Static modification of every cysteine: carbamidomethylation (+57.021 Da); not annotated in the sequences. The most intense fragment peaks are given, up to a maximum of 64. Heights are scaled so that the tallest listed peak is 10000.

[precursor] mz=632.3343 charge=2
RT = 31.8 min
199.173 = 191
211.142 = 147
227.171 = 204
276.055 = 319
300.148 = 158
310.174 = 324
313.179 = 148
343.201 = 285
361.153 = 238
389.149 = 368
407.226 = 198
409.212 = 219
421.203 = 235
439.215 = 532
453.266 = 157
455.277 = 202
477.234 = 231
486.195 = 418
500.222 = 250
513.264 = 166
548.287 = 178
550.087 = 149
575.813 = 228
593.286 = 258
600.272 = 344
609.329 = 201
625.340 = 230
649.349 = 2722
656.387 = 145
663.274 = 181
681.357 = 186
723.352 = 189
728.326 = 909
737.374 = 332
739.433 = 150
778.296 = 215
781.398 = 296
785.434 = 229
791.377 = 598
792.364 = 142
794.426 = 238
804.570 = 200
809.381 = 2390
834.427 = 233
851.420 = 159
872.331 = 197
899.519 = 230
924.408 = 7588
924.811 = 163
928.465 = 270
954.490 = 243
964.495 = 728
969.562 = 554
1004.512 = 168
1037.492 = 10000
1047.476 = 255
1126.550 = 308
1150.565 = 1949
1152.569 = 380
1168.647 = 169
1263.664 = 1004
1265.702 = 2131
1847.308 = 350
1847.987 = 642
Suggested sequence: LLLDCPLEYK (prob. 99%)
Modified residues: only the fixed ones; Monoisotopic mass: 1262.6581 Da; Share of listed intensity explained: 66%; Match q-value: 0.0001; From protein: T-complex protein 1 subunit gamma (PDIGIT_LOCUS15682, A0A9W4UUU2); Species: Periconia digitata; Measured neutral mass: 1262.654 Da; Cleavage: one end was not made by the enzyme
Fragment annotation: 211.142 -> internal PL; 227.171 -> b2; 310.174 -> y2; 389.149 -> internal LDC; 421.203 -> y3-H2O; 439.215 -> y3; 486.195 -> internal LDCP; 649.349 -> y5; 791.377 -> y6-H2O; 809.381 -> y6; 924.408 -> y7; 954.490 -> b8; 1037.492 -> y8; 1150.565 -> y9; 1263.664 -> precursor

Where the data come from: Species sampled: Periconia digitata. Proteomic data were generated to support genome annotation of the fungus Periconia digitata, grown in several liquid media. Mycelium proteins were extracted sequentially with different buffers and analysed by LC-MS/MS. Experimental condition: strain: Y3 (CNCM I-4278); material: mycelium. The peptides result from digestion with trypsin. Spectra from timsTOF Pro.